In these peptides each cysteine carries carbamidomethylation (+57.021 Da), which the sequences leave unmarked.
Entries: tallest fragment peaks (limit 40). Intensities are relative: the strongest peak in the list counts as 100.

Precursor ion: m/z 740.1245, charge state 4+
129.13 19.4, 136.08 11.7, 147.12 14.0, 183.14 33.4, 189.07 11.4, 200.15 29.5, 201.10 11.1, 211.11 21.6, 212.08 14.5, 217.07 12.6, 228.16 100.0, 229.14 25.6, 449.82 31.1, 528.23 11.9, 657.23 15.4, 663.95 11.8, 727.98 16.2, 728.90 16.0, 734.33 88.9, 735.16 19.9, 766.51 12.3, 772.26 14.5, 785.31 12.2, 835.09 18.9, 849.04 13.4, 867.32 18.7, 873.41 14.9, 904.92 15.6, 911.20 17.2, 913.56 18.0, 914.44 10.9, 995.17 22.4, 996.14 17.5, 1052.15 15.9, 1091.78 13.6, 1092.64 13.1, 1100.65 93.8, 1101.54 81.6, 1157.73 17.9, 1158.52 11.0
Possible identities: {"LNLDTSNPNYELEKLEADIKEFYAK": "99%"}
Formula: C133H205N31O45
Calculated monoisotopic mass: 2956.4706 Da
Mass error: -0.6 ppm
Matched intensity: 65%
Cleavages seen: 14 of 24
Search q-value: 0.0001
Source protein: Integrator complex subunit 14 (IntS14, Q9VPY0)
Neutral mass: 2956.469 Da
Fragment annotation:
- y1-H2O, 129.13
- imm Y, 136.08
- y1, 147.12
- a2 or y2-H2O, 200.15
- b2-NH3, 211.11
- b2, 228.16
- y7++, 449.82
- y4, 528.23
- y5, 657.23
- y16+++ or y11++, 663.95
- y12++, 727.98
- y18+++, 734.33
- y19+++, 772.26
- y6, 785.31
- y21+++, 835.09
- y14++, 849.04
- b15++ or y22+++, 873.41
- y15++, 913.56
- y16++, 995.17
- y17++, 1052.15
- y18-H2O++, 1091.78
- y18++, 1100.65
- y19++, 1157.73

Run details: The study covers Drosophila melanogaster and Homo sapiens. Digestion of the proteins employed trypsin. Mass spectrometer: Orbitrap Fusion. Fragments were measured at unit resolution, so match them within 0.5 m/z.